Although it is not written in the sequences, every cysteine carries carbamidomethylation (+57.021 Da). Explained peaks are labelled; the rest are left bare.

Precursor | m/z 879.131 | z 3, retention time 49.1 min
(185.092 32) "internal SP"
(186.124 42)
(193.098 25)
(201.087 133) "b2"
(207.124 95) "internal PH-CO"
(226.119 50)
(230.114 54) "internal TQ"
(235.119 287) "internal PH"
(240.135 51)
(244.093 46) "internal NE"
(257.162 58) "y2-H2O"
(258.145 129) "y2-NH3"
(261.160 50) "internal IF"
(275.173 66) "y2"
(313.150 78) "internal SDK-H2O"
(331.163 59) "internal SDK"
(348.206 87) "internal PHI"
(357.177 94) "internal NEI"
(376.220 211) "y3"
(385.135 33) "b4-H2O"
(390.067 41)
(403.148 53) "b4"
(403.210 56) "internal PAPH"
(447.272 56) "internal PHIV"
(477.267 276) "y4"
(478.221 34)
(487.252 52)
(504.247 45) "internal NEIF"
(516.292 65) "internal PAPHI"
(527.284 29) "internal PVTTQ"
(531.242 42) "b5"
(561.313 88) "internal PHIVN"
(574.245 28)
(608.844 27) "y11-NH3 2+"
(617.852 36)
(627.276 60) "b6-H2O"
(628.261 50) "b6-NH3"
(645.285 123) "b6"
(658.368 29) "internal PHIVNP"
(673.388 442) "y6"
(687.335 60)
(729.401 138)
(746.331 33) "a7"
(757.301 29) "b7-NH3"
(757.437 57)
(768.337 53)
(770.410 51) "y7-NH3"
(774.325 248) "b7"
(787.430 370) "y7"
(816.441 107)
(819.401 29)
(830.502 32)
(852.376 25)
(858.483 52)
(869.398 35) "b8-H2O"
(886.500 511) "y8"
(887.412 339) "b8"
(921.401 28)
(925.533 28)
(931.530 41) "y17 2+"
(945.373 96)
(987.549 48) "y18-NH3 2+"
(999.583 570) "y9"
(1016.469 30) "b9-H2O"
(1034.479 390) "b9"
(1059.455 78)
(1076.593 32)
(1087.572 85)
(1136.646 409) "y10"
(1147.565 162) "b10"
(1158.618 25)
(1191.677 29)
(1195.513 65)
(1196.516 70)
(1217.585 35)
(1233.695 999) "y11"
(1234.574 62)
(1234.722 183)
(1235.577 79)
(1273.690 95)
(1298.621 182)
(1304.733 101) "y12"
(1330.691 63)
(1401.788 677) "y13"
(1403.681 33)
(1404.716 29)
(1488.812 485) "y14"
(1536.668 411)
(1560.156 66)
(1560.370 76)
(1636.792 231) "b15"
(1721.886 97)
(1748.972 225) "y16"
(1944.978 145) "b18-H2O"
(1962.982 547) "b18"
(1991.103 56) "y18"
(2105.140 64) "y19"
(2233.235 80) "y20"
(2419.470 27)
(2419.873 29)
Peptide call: AESDKNEIFLSPAPHIVNPVTTQK - 99%
Monoisotopic mass: 2634.3653 Da; Share of listed intensity explained: 77%; Backbone bonds with an ion: 19 of 23; Source protein: Ion-translocating oxidoreductase complex subunit D (rnfD, A0A0B7GUH1); Residues: 2-25; Precursor neutral mass: 2634.371 Da

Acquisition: Sample conditions: organism: Treponema phagedenis; material: cell pellet. Proteolytic enzyme: trypsin. Which instrument? Q Exactive.